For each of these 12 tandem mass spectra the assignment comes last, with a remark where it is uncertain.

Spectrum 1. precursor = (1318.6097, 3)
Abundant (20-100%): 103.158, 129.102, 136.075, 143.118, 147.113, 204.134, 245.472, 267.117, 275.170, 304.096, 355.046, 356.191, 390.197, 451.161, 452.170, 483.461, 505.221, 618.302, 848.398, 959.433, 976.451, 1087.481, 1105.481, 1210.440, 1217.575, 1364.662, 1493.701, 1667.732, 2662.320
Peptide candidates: {"MYGLSC[+71.0371]HAM[+15.9949]EPNNGINAGILLC[+71.0371]EFLQQTELDDAGK": 0.55, "M[+15.9949]YGLSC[+71.0371]HAMEPNNGINAGILLC[+71.0371]EFLQQTELDDAGK": 0.35}
Localization is not certain.
Fragment ions (first sequence):
  129.102 y1-H2O+
  136.075 imm. Y
  147.113 y1+
  204.134 y2+
  267.117 a2+
  275.170 y3+
  304.096 internal C[+71.0371]E
  356.191 internal GINA
  390.197 y4+
  451.161 internal C[+71.0371]EF
  505.221 y5+
  618.302 y6+
  848.398 y8+
  959.433 y9-NH3+
  976.451 y9+
  1087.481 b20++
  1210.440 b10+
  1217.575 y11+
  1364.662 y12+
  1493.701 y13+
  1667.732 y14+

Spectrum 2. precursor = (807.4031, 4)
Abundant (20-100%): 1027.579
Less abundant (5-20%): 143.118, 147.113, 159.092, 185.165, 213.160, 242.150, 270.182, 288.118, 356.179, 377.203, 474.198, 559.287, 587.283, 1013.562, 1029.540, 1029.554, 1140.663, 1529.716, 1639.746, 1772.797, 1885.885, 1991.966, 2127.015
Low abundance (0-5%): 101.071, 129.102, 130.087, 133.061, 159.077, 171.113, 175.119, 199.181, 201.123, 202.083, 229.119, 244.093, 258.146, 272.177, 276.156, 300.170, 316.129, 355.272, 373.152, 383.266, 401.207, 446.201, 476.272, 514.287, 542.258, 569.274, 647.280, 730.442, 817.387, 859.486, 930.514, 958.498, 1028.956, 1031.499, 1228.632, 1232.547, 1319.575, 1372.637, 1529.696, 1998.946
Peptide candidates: {"VLGISC[+71.0371]ISNAAAGILDQPLSHDEVM[+15.9949]EVTEK": 0.90}
Fragment ions:
  101.071 imm. Q
  129.102 y1-H2O+
  130.087 y1-NH3+
  147.113 y1+
  185.165 a2+
  213.160 b2+
  242.150 internal AGI
  258.146 y2-H2O+
  270.182 b3+
  276.156 y2+
  355.272 a4+
  377.203 y3+
  383.266 b4+
  476.272 y4+
  930.514 a9+
  958.498 b9+
  1029.540 b10+
  1228.632 b13+
  1232.547 y10+
  1319.575 y11+
  1529.716 y13+
  1772.797 y15+
  1885.885 y16+
  2127.015 y19+

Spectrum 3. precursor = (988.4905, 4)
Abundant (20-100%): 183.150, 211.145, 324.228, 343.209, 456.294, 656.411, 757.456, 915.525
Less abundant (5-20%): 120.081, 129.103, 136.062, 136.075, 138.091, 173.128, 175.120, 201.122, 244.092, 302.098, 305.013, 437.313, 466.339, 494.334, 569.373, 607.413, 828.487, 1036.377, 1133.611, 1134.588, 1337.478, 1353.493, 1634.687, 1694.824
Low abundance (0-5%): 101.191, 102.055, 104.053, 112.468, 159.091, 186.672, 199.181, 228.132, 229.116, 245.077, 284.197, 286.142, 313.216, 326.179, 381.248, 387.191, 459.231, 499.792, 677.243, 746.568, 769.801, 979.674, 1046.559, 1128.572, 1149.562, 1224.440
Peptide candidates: {"WVGMC[+71.0371]GEM[+15.9949]AGDEIAIPILLGLGLDEFSMSATSILPAR": 0.45, "WVGM[+15.9949]C[+71.0371]GEMAGDEIAIPILLGLGLDEFSMSATSILPAR": 0.40}
Localization is not certain.
Fragment ions (first sequence):
  102.055 imm. E
  104.053 imm. M
  120.081 imm. F
  159.091 imm. W
  173.128 internal SI-CO
  175.120 y1+
  183.150 internal IP-CO
  201.122 internal SI
  211.145 internal IP
  228.132 internal GLG
  229.116 internal LD
  244.092 internal AGD
  245.077 internal DE
  284.197 internal LLG
  286.142 internal GLD
  302.098 internal GDE
  324.228 internal IPI
  326.179 y3-NH3+
  343.209 y3+
  437.313 internal IPIL
  456.294 y4+
  494.334 internal PILLG
  569.373 y5+
  656.411 y6+
  757.456 y7+
  828.487 y8+
  915.525 y9+
  1046.559 y10+
  1133.611 y11+
  1224.440 b11+
  1353.493 b12+
  1694.824 y16+

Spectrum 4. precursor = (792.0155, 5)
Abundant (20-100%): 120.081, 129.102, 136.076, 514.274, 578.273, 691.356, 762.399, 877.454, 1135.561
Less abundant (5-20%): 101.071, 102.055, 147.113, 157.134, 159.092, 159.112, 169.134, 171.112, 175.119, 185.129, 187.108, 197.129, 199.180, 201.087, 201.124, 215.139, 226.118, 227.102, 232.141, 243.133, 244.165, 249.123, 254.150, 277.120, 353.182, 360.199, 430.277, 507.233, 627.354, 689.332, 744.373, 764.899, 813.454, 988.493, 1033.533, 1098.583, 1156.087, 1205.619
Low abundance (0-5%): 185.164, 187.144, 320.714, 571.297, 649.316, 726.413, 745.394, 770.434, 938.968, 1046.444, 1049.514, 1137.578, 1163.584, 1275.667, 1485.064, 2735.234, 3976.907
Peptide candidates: {"LKYEDIPEFPVSTVEGHAGQLVLGTLEGVSVIAM(ox)QGR": 0.90}
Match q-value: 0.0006
Fragment ions:
  101.071 imm. Q
  102.055 imm. E
  120.081 imm. F
  136.076 imm. Y
  157.134 internal IA-CO
  159.112 internal VS-CO
  169.134 internal PV-CO
  171.112 internal LG
  175.119 y1+
  185.129 internal IA
  187.108 internal VS
  187.144 internal TL-CO
  197.129 internal PV
  201.124 internal TV
  215.139 internal TL
  227.102 internal PE
  232.141 y2+
  243.133 internal LE
  249.123 internal EF-CO
  277.120 internal EF
  360.199 y3+
  507.233 y4+
  514.274 y5-CH4SO+
  578.273 y5+
  627.354 y6-CH4SO+
  649.316 b5+
  691.356 y6+
  762.399 b6+
  764.899 y15-H2O++
  813.454 y8-CH4SO+
  877.454 y8+
  988.493 b8+
  1033.533 y10+
  1098.583 y11-CH4SO+
  1135.561 b9+
  1156.087 b21++
  1205.619 b22++
  1275.667 y12+

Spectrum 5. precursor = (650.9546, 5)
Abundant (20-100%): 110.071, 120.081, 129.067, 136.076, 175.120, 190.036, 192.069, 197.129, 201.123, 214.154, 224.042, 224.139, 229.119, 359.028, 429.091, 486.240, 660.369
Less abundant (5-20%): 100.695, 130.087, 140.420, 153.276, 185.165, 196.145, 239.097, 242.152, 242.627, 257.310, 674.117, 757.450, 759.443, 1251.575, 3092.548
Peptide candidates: {"QIFDIHGLDTQIIAASIRHPQHVTEAALR": 0.60}
Fragment ions:
  110.071 imm. H
  120.081 imm. F
  175.120 y1+
  214.154 a2+
  224.139 b2-H2O+
  242.152 b2+
  486.240 b4-H2O+
  660.369 y6+
  759.443 y7+

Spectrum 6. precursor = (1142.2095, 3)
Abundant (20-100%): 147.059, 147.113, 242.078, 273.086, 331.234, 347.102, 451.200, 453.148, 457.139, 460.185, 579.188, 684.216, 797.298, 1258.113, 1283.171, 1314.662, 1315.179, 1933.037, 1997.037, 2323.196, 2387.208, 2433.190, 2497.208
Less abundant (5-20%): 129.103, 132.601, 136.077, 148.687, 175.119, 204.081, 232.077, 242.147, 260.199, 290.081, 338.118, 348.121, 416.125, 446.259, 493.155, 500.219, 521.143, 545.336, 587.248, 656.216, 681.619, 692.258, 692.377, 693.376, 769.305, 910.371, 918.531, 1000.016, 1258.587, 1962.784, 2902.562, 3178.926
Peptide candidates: {"GC[+71.0371]DC[+71.0371]YIIQSTSDPVNEHIM[+15.9949]ELLIM[+15.9949]VDALK": 0.90}
Fragment ions:
  129.103 y1-H2O+
  136.077 imm. Y
  147.113 y1+
  204.081 a2+
  232.077 b2+
  260.199 y2+
  290.081 internal C[+71.0371]D
  331.234 y3+
  338.118 internal C[+71.0371]Y
  347.102 b3+
  446.259 y4+
  451.200 internal C[+71.0371]YI
  493.155 a4+
  521.143 b4+
  545.336 y5+
  656.216 a5+
  684.216 b5+
  692.377 y6+
  769.305 a6+
  797.298 b6+
  910.371 b7+
  918.531 y8+
  1258.113 y22++
  1314.662 y23++
  1933.037 y17-CH4SO+
  1997.037 y17+
  2323.196 y21-CH4SO+
  2387.208 y21+
  2497.208 y22-H2O+

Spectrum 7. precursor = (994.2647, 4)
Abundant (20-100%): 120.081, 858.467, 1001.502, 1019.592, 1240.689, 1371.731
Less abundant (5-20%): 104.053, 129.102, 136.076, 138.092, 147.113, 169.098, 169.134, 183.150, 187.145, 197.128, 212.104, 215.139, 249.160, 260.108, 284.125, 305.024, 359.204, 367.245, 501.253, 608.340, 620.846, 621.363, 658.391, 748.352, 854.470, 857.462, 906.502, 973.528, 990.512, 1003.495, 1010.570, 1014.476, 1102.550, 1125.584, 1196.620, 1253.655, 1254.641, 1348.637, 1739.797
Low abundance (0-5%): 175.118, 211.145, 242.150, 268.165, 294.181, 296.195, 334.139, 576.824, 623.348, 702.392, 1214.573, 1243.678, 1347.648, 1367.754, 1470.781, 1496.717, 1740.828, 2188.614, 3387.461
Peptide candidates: {"VTGHLLGVEIPNPSM(ox)ISEEVIIVAEDLTPSDTAQLNR": 0.60}
Fragment ions:
  104.053 imm. M
  175.118 y1+
  501.253 y9++
  621.363 b6+
  702.392 y6+
  906.502 b9+
  1001.502 y9+
  1019.592 b10+
  1102.550 y10+

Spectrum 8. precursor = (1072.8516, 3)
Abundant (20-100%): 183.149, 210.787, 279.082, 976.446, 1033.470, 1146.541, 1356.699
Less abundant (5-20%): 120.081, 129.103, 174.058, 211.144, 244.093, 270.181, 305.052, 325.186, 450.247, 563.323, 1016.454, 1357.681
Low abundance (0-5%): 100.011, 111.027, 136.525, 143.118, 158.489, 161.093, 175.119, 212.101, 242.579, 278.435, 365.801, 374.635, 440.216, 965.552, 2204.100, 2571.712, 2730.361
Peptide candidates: {"AGDLM(ox)IITDHINFMGTNPLIGPNEADFGAR": 0.35, "AGDLMIITDHINFM(ox)GTNPLIGPNEADFGAR": 0.25}
Localization is not certain.
Fragment ions (first sequence):
  120.081 imm. F
  175.119 y1+
  183.149 internal PL-CO
  211.144 internal PL
  212.101 internal NP
  244.093 b3+
  325.186 internal NPL
  440.216 b5-CH4SO+
  450.247 y4+
  976.446 y9+
  1033.470 y10+
  1356.699 y13+

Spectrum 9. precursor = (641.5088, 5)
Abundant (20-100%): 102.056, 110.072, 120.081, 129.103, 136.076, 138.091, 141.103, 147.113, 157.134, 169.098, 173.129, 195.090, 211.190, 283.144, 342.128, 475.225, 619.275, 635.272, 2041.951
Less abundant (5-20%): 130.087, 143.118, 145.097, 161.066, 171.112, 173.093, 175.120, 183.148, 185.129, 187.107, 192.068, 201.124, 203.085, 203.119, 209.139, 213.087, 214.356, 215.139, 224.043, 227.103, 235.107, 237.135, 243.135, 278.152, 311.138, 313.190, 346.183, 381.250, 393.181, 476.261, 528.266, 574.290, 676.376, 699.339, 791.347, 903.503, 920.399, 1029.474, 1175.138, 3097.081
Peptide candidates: {"FYAAHHPFTM(ox)PVREDLELIETAPEDMK": 0.90}
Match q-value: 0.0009
Fragment ions:
  102.056 imm. E
  110.072 imm. H
  120.081 imm. F
  129.103 y1-H2O+
  130.087 y1-NH3+
  136.076 imm. Y
  147.113 y1+
  278.152 y2+
  283.144 a2+
  311.138 b2+
  342.128 internal PED
  393.181 y3+
  619.275 y5+
  791.347 y7+
  920.399 y8+
  1029.474 b17++

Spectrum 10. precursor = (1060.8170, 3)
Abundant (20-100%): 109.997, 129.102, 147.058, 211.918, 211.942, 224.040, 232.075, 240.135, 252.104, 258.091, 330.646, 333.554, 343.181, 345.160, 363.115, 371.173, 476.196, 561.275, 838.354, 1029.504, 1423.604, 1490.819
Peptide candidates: {"IGC[+71.0371]MIAATTTYPM[+15.9949]TSKPEDVFAAM[+15.9949]ENER": 0.55}
Fragment ions:
  345.160 b3+
  363.115 internal GC[+71.0371]M
  476.196 b4+
  1423.604 y12+

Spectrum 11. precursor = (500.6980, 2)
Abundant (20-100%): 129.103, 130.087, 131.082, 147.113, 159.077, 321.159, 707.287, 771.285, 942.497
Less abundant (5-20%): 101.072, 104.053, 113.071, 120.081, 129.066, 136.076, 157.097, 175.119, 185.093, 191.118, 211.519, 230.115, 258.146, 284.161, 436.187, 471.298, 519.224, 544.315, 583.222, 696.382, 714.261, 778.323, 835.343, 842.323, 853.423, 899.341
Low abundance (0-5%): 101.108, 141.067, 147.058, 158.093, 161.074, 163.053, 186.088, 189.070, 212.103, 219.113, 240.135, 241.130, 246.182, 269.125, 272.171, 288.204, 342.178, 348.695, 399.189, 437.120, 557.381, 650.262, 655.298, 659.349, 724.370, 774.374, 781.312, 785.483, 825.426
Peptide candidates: {"TGAGMM[+15.9949]DC[+71.0371]K": 0.90}
Fragment ions:
  101.072 internal GA-CO
  101.108 imm. K
  104.053 imm. M
  129.066 internal GA
  129.103 y1-H2O+
  130.087 y1-NH3+
  131.082 a2+
  141.067 b2-H2O+
  147.113 y1+
  159.077 b2+
  161.074 internal GM-CO
  186.088 internal GAG
  189.070 internal GM
  212.103 b3-H2O+
  230.115 b3+
  269.125 b4-H2O+
  321.159 y2+
  436.187 y3+
  519.224 y4-CH4SO+
  583.222 y4+
  650.262 y5-CH4SO+
  707.287 y6-CH4SO+
  714.261 y5+
  771.285 y6+
  778.323 y7-CH4SO+
  835.343 y8-CH4SO+
  842.323 y7+
  899.341 y8+

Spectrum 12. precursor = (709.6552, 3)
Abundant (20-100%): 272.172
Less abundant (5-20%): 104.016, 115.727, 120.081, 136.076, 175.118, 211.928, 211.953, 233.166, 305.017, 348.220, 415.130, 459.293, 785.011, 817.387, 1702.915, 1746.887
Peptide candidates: {"FIC[+71.0371]DIYNPDGTPFEGDPR": 0.60}
Fragment ions:
  120.081 imm. F
  136.076 imm. Y
  175.118 y1+
  233.166 a2+
  272.172 y2+
  817.387 y7+

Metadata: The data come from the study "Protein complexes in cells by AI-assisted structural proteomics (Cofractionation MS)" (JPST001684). The sample was obtained from Bacillus subtilis subsp. subtilis str. 168. Proteolysis was carried out with trypsin. The instrument in this experiment was Q Exactive.